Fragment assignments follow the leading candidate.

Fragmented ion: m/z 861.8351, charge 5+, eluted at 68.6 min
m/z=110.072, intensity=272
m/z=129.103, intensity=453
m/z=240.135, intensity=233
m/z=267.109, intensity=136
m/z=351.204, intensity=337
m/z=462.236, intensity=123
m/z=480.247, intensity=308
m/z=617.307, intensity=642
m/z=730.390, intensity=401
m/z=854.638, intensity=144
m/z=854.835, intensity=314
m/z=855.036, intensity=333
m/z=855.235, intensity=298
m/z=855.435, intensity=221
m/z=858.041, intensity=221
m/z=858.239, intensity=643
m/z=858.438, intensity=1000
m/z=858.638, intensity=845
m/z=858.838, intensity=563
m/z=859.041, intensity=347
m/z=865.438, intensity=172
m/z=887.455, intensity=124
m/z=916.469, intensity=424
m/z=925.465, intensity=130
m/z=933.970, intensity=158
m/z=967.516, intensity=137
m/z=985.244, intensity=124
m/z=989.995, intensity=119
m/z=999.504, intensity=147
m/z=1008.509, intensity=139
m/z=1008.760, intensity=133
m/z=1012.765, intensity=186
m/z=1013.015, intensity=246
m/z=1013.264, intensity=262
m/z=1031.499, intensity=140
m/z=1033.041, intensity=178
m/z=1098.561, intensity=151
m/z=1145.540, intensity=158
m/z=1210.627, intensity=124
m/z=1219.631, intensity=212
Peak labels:
y3 +GFK: 351.204
y4 +E: 480.247
y5 +H: 617.307
y6 +L: 730.390
y7 +W: 916.469
y8 +D: 1031.499
y9 +N: 1145.540
y14^2: 865.438
y15^2 +H: 933.970
b15^2: 967.516
b16^2 +M: 1033.041
b17^2 +M: 1098.561
b19^2 +LE: 1219.631
y1-H2O: 129.103
y4-H2O: 462.236
b2-H2O: 240.135
b19-H2O^2: 1210.627
p-H2O^5: 858.041
p-NH3^5: 858.239
int. EH: 267.109
imm H: 110.072
p-NH3^5 isotope: 858.438
p-NH3^5 2nd isotope: 858.638
p-NH3^5 3rd isotope: 858.838
Peptide call: EKLQMEREHLLREQIMMLEHTQKVQNDWLHEGFK as its M+1 isotope (probable)
Formula: C188H299N55O55S3; Theoretical neutral mass: 4303.1453 Da; Share of listed intensity explained: 71%; Bonds covered: 12 of 33; Protein: Guanylate-binding protein 6 (GBP6, Q6ZN66); Organism: Homo sapiens; Neutral mass: 4304.139 Da (M+1 peak); Order taken from the database: E1-I15, L18-E19, T21-Q25, G32-K34

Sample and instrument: The sample comes from Homo sapiens. Digestion of the proteins employed trypsin. The fragmentation method was HCD.